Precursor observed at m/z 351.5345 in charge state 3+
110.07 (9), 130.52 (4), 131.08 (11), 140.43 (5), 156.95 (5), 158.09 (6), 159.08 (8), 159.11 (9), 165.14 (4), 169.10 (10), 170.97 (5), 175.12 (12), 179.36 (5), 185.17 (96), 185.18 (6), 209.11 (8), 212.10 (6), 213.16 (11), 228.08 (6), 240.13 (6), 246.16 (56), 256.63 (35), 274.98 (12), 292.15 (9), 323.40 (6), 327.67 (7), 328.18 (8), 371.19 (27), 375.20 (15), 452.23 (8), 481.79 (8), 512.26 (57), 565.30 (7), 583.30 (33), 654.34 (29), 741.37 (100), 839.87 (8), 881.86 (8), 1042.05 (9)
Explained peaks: 175.12 = y1 +R, 246.16 = y2 +A, 375.20 = y3 +E, 512.26 = y4 +H, 256.63 = y4^2+, 583.30 = y5 +A, 292.15 = y5^2+, 654.34 = y6 +A, 327.67 = y6^2+, 741.37 = y7 +S, 371.19 = y7^2+, 213.16 = b2 +VL, 158.09 = y1-NH3, 185.17 = a2, 131.08 = SA-CO internal, 159.08 = SA internal, 209.11 = AH internal, 110.07 = imm. H
First choice: VLVSAAHEAR, 99%
Formula: C45H77N15O14; Theoretical neutral mass: 1051.5774 Da; Error: +4.0 ppm; Backbone bonds with an ion: 8 of 9; Taxon: Homo sapiens; Observed mass: 1051.582 Da; Order not fixed by the main ion series: V1-L2

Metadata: The specimen is from Homo sapiens. Precursors were fragmented using HCD.